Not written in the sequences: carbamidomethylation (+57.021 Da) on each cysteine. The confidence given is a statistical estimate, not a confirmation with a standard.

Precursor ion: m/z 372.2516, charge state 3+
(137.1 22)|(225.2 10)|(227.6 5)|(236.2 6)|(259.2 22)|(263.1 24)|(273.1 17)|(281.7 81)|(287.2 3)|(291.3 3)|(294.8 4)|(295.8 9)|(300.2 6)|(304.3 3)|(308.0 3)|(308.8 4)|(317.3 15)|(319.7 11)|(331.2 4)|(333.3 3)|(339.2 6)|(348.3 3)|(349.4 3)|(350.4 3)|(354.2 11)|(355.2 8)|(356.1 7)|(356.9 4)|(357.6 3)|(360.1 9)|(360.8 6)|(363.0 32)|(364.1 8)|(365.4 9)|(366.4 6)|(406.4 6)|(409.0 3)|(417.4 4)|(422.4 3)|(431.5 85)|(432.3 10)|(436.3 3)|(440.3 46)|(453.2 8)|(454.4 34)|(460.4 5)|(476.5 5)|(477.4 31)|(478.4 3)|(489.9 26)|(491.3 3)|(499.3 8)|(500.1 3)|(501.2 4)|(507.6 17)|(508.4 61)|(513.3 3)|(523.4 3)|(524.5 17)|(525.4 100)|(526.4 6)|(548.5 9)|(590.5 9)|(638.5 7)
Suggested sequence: VK[Label:13C(6)15N(2)]QLLAYK[Label:13C(6)15N(2)]K[Label:13C(6)15N(2)]
How sure: very high, 99%
Mods: a heavy SILAC label on K2, a heavy SILAC label on K8 and a heavy SILAC label on K9
Calculated mass: 1113.7336 Da
Error: -0.6 ppm
Intensity explained: 41%
Bonds covered: 6 of 8
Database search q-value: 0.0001
Measured neutral mass: 1113.733 Da
Residues whose order the peaks leave open: Q3-L4
Identified fragments: 137.1 (y1-H2O); 236.2 (b2); 263.1 (y4^2); 291.3 (y2); 295.8 (b5^2); 319.7 (y5^2); 440.3 (y7^2); 454.4 (y3); 477.4 (b4); 478.4 (b4+i); 508.4 (y8^2); 525.4 (y4); 526.4 (y4+i); 590.5 (b5); 638.5 (y5)

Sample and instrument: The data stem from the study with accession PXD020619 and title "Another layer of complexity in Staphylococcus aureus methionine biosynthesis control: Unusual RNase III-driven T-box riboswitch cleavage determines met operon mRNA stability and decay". The specimen is from Staphylococcus aureus subsp. aureus str. Newman. Proteolytic enzyme: trypsin. Fragmentation method: CID. MS2 resolution: low (0.5 m/z tolerance).